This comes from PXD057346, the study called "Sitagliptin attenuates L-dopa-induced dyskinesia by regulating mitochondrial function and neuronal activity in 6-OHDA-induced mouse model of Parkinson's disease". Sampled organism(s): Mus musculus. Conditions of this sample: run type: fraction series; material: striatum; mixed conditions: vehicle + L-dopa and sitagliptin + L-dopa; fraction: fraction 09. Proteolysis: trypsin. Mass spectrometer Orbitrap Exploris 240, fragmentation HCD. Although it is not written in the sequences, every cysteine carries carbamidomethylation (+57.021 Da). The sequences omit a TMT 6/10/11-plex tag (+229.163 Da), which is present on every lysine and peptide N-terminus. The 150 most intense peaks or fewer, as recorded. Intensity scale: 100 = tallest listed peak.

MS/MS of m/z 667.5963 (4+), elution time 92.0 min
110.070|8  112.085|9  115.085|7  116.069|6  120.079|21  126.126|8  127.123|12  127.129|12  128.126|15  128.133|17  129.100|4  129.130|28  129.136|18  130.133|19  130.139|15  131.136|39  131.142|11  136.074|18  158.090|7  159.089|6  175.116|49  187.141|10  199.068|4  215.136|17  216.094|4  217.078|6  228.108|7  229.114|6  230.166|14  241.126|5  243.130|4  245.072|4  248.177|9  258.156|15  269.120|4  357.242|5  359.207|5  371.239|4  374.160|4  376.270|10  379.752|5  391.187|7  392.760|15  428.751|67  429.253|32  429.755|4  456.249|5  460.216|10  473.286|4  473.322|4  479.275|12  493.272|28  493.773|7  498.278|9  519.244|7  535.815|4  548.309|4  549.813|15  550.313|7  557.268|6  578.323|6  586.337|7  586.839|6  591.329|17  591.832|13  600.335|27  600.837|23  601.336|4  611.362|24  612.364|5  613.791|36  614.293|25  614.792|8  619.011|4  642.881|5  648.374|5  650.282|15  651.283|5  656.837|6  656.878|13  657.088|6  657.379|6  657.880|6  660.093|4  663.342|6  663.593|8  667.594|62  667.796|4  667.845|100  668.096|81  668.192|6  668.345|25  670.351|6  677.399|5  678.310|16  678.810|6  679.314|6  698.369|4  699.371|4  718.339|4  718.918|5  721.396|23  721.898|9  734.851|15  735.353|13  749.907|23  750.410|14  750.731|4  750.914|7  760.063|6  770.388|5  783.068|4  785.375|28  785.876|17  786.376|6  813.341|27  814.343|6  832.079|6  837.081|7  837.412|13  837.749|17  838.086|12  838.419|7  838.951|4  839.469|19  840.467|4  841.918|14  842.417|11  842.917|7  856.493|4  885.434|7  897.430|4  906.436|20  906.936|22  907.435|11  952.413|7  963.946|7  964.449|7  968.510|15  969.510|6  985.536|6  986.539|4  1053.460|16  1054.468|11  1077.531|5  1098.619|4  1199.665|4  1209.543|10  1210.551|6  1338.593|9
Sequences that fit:
- ERLLDELTLEGVTRYMQSER	0.99
Modifications: only the fixed ones
Formula: C111[13C]4H192N31[15N]O38S
Theoretical neutral mass: 2666.3901 Da
Matched intensity: 82%
From protein: NAD-dependent protein deacetylase sirtuin-2 (Sirt2, Q8VDQ8)
Residues: 56-75
Protein's organism: Mus musculus
Stretches of unproven order: V12-R14, S18-E19
Peak annotations: 667.845 [p^4+i] | 668.096 [p^4+2i] | 428.751 [b_5^2] | 667.594 [p^4] | 175.116 [y_1] | 131.136 [tag reporter] | 613.791 [y_10^2] | 429.253 [b_5^2+i] | 785.375 [y_13^2] | 129.130 [tag reporter] | 493.272 [b_6^2] | 600.335 [b_8^2] | 813.341 [y_6] | 668.345 [p^4+3i] | 614.293 [y_10^2+i] | 611.362 [b_3-NH3] | 721.396 [b_10^2] | 600.837 [b_8^2+i] | 749.907 [b_11^2] | 906.936 [y_15^2+i] | 906.436 [y_15^2] | 839.469 [b_5-NH3] | 130.133 [tag reporter] | 129.136 [tag reporter] | 136.074 [imm(Y)] | 591.329 [b_8-H2O^2] | 785.876 [y_13^2+i] | 215.136 [internal LT] | 128.133 [tag reporter] | 1053.460 [y_8-NH3] | 678.310 [y_11^2] | 130.139 [tag reporter] | 734.851 [y_12^2] | 549.813 [b_7^2] | 650.282 [y_5] | 258.156 [b_2^2] | 968.510 [b_6-NH3] | 128.126 [tag reporter] | 230.166 [intact tag] | 750.410 [b_11^2+i] | 841.918 [y_14^2] | 656.878 [b_9^2] | 735.353 [y_12^2+i] | 591.832 [b_8-H2O^2+i] | 127.123 [tag reporter] | 127.129 [tag reporter] | 1054.468 [y_8-NH3+i] | 131.142 [tag reporter] | 907.435 [y_15^2+2i] | 842.417 [y_14^2+i] | 1209.543 [y_10-NH3] | 187.141 [internal LT-CO] | 498.278 [b_2-NH3] | 721.898 [b_10^2+i] | 1338.593 [y_11-NH3] | 112.085 [imm(R-NH3)] | 126.126 [tag reporter] | 663.593 [p-NH3^4+i] | 614.792 [y_10^2+2i] | 158.090 [y_1-NH3] | 493.773 [b_6^2+i] | 842.917 [y_14^2+2i] | 964.449 [y_16^2+i] | 750.914 [b_11^2+2i] | 952.413 [y_7-NH3] | 550.313 [b_7^2+i] | 963.946 [y_16^2] | 391.187 [y_3] | 519.244 [y_4] | 663.342 [p-NH3^4] | 678.810 [y_11^2+i] | 786.376 [y_13^2+2i] | 969.510 [b_6-NH3+i] | 657.880 [b_9^2+2i] | 985.536 [b_6] | 657.379 [b_9^2+i] | 1210.551 [y_10-NH3+i] | 229.114 [internal LD] | 679.314 [y_11^2+2i] | 217.078 [internal SE] | 814.343 [y_6+i] | 770.388 [y_19^3] | 359.207 [b_1] | 612.364 [b_3-NH3+i] | 651.283 [y_5+i] | 245.072 [internal DE] | 243.130 [internal EL] | 199.068 [internal SE-H2O] | 840.467 [b_5-NH3+i] | 856.493 [b_5] | 429.755 [b_5^2+2i] | 374.160 [y_3-NH3] | 897.430 [y_15-H2O^2] | 1199.665 [b_8] | 986.539 [b_6+i] | 371.239 [b_4^2] | 619.011 [b_14^3] | 1098.619 [b_7] | 601.336 [b_8^2+2i] | 216.094 [internal QS]